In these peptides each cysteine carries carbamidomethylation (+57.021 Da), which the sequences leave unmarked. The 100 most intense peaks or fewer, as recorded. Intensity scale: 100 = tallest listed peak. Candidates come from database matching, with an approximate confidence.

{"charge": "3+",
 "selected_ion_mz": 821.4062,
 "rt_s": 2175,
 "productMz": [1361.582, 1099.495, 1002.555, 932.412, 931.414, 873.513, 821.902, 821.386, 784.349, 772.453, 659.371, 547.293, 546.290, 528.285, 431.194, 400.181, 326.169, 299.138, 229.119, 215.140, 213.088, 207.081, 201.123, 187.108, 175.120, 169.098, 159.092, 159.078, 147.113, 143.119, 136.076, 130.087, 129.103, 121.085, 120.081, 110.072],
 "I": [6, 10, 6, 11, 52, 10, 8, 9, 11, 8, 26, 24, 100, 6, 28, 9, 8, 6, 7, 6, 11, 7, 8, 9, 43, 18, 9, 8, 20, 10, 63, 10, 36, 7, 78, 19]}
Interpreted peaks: 110.072 -> H immonium; 120.081 -> F immonium; 121.085 -> F immonium iso1; 129.103 -> y_1-H2O+; 130.087 -> y_1-NH3+; 147.113 -> y_1+; 169.098 -> int(PA); 201.123 -> int(VE-CO); 215.140 -> int(TL); 229.119 -> int(VE); 299.138 -> int(PSN); 431.194 -> int(PAFD); 528.285 -> y_5-H2O+; 546.290 -> y_5+; 547.293 -> y_5+ iso1; 659.371 -> y_6+; 772.453 -> y_7+; 784.349 -> b_7+; 873.513 -> y_8+; 931.414 -> b_8+; 932.412 -> b_8+ iso1; 1002.555 -> y_9+; 1099.495 -> b_10+; 1361.582 -> b_12+
What it could be:
#1 M(ox)AGQVH(ox)QFPAFDVETLLPSNTK (prob. 35%)
Measured neutral mass: 2461.197 Da

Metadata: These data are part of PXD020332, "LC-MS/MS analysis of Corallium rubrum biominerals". The sample was obtained from Corallium rubrum. The sample: material: axial skeleton; extract: soluble organic matrix (acetic acid soluble); setting: aquarium-cultured colonies, 18 °C seawater. Digestion protease: trypsin. MS/MS acquired on Q Exactive HF.